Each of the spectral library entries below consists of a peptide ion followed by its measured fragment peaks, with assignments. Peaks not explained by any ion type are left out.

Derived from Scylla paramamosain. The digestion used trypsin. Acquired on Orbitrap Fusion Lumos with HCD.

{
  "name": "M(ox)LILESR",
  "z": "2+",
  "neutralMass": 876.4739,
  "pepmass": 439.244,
  "mass_to_charge": [102.055, 112.087, 158.092, 175.119, 197.128, 199.180, 215.139, 227.175, 233.132, 243.134, 245.124, 261.127, 262.151, 310.212, 373.184, 374.167, 374.210, 391.193, 487.251, 504.277, 617.361, 730.445],
  "int": [0.078, 0.099, 0.321, 0.788, 0.163, 0.197, 0.088, 0.153, 0.959, 0.121, 0.257, 0.179, 1.000, 0.191, 0.078, 0.090, 0.142, 0.291, 0.104, 0.922, 0.891, 0.267],
  "ion": ["Imm-E", "Imm-R-NH3", "y1-NH3", "y1", "b2-CH4SO", "int LI-CO", "int LE-CO", "int LI", "a2", "int LE", "y2-NH3", "b2", "y2", "b3-CH4SO", "y3-H2O", "y3-NH3", "b3", "y3", "y4-NH3", "y4", "y5", "y6"]
}
Conf.: 99%

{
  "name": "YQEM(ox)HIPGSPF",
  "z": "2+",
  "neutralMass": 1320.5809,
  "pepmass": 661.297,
  "mass_to_charge": [110.071, 120.081, 127.087, 136.076, 155.082, 157.097, 166.086, 185.092, 223.155, 224.103, 242.114, 251.150, 263.139, 275.103, 285.102, 292.129, 332.160, 350.170, 396.134, 398.186, 405.144, 414.144, 421.172, 504.245, 527.228, 542.203, 568.207, 641.267, 677.271, 705.265, 754.351, 790.355, 818.349],
  "int": [0.227, 0.146, 0.059, 0.443, 0.050, 0.052, 0.046, 0.058, 0.069, 0.045, 0.083, 0.070, 1.000, 0.042, 0.048, 0.104, 0.036, 0.051, 0.050, 0.051, 0.029, 0.130, 0.070, 0.074, 0.066, 0.027, 0.048, 0.175, 0.242, 0.254, 0.144, 0.143, 0.137],
  "ion": ["Imm-H", "Imm-F", "int PG-CO", "Imm-Y", "int PG", "int SP-CO", "y1", "int SP", "int HI-CO", "int PGS-H2O", "int PGS", "int HI", "y2", "b2-NH3", "int M(ox)H", "b2", "y3-H2O", "y3", "int EM(ox)H-H2O", "int M(ox)HI", "int QEM(ox)", "int EM(ox)H", "b3", "y5", "int EM(ox)HI", "int QEM(ox)H", "b4", "b5-CH4SO", "a5", "b5", "b6-CH4SO", "a6", "b6"]
}
Conf.: 99%